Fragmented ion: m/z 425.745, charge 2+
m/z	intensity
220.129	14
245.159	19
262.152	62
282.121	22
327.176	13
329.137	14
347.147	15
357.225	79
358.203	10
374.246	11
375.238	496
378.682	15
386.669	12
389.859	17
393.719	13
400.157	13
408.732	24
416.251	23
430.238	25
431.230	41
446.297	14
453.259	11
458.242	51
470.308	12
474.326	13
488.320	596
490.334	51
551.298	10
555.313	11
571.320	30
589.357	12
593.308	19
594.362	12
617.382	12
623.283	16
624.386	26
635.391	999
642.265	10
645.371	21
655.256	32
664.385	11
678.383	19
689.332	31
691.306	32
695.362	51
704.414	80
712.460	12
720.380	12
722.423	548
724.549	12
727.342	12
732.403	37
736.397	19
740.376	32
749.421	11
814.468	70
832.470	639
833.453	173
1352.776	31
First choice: QSFLLSR
Posterior probability: 0.99
Modified residues: none
Calculated monoisotopic mass: 849.4709 Da
Explained intensity: 62%
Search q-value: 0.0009
Measured neutral mass: 849.475 Da
Stretches of unproven order: S6-R7
Fragment ions: 262.152 = y(2) | 375.238 = y(3) | 488.320 = y(4) | 635.391 = y(5) | 722.423 = y(6) | 357.225 = y(3)-18 | 470.308 = y(4)-18 | 617.382 = y(5)-18 | 704.414 = y(6)-18 | 458.242 = b(4)-18 | 374.246 = int(FLL)

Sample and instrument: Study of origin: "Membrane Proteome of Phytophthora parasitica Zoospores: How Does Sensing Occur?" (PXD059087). The sample was taken from Phytophthora nicotianae. Sample conditions: material: zoospore flagella membrane fraction; time: zoospore stage; medium: V8 liquid medium, then 2% water agar for 7 days, zoospores released in water; extract: membrane-enriched (Mem-PER), SDS-PAGE gel band in-gel tryptic digest. Enzyme: trypsin. The spectra were recorded on timsTOF Pro.